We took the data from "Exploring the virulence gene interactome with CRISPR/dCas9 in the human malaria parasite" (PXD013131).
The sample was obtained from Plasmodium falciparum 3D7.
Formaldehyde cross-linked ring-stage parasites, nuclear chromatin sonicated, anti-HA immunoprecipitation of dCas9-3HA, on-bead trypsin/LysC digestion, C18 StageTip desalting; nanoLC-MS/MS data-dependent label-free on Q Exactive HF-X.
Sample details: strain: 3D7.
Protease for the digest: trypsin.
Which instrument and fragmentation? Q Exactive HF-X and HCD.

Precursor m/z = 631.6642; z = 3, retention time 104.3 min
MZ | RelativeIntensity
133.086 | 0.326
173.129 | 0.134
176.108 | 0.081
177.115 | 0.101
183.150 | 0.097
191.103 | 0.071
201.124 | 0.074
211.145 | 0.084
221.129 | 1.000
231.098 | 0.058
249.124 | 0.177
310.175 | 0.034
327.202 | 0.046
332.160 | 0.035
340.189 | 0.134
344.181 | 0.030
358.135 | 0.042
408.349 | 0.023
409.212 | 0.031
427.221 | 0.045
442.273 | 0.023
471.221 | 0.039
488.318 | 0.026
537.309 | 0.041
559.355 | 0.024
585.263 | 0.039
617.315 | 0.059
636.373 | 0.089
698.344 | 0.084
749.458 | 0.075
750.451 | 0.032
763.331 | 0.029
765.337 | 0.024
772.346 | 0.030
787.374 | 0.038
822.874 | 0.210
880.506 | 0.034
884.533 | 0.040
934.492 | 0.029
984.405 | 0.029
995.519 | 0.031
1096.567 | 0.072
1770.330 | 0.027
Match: NDQLNIVTDMIVNLYK - almost certain
PTMs: none | Formula: C83H137N21O27S | Calculated monoisotopic mass: 1891.9713 Da | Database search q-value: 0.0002 | From protein: Succinate--CoA ligase [ADP-forming] subunit beta, mitochondrial (PF3D7_1431600, Q8ILE9) | Neutral mass: 1891.971 Da | Stretches of unproven order: N1-Q3, N13-L14, Y15-K16
Fragment ions: y(2) 310.175 | b(3) 358.135 | b(4) 471.221 | y(4) 537.309 | b(5) 585.263 | y(5) 636.373 | b(6) 698.344 | y(6) 749.458 | y(7) 880.506 | y(8) 995.519 | y(9) 1096.567